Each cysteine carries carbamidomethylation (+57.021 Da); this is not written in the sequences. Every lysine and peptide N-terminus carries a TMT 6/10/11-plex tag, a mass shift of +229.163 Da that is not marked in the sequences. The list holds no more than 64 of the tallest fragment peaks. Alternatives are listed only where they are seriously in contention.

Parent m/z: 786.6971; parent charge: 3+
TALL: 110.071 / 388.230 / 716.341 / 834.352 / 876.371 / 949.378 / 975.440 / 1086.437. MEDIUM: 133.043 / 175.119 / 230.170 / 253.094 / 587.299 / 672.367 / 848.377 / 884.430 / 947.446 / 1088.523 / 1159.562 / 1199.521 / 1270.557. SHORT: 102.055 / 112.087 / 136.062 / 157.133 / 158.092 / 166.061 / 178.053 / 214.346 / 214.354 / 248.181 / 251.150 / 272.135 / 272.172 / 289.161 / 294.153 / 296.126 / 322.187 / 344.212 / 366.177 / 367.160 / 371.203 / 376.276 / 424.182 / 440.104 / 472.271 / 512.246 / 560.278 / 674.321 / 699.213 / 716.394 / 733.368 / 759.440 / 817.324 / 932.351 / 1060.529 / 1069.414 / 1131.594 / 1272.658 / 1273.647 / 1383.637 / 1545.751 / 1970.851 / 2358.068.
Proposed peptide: NQDECVIALHDCNGDVNR - 0.99
Modified residues: only the fixed ones; Mass error: +0.1 ppm; Source protein: Ubiquitin-associated protein 2-like (UBAP2L, Q14157); Protein positions: 64-81; Observed mass: 2357.069 Da
Annotation:
  1086.437 y9
  975.440 b6
  876.371 b5
  110.071 immonium H
  949.378 y8
  834.352 y7
  388.230 y3
  716.341 b4
  1159.562 b8
  175.119 y1
  587.299 b3
  1088.523 b7
  1270.557 y11
  1199.521 y10
  253.094 int. HD
  133.043 immonium C(cam)
  947.446 a6
  230.170 intact tag
  848.377 a5
  1383.637 y12
  674.321 y6
  472.271 b2
  560.278 y5
  2358.068 p
  272.135 y2-NH3
  1069.414 y9-NH3
  1970.851 b15
  344.212 b1
  158.092 y1-NH3
  251.150 int. LH
  817.324 y7-NH3
  112.087 immonium R-NH3
  289.161 y2
  932.351 y8-NH3
  102.055 immonium E
  322.187 int. ALH
  1060.529 a7
  371.203 y3-NH3
  366.177 int. LHD

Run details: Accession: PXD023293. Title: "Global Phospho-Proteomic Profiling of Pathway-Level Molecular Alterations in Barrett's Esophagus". The origin of the sample is Homo sapiens. Sample conditions: material: esophageal biopsy; multiplexed: Barrett's esophagus, paired adjacent normal and non-Barrett's control biopsies. Cleaved with trypsin. The mass spectrometer used for acquisition was Q Exactive HF-X. Multiply charged fragments may be listed at their singly charged m/z, since the data were charge-deconvoluted.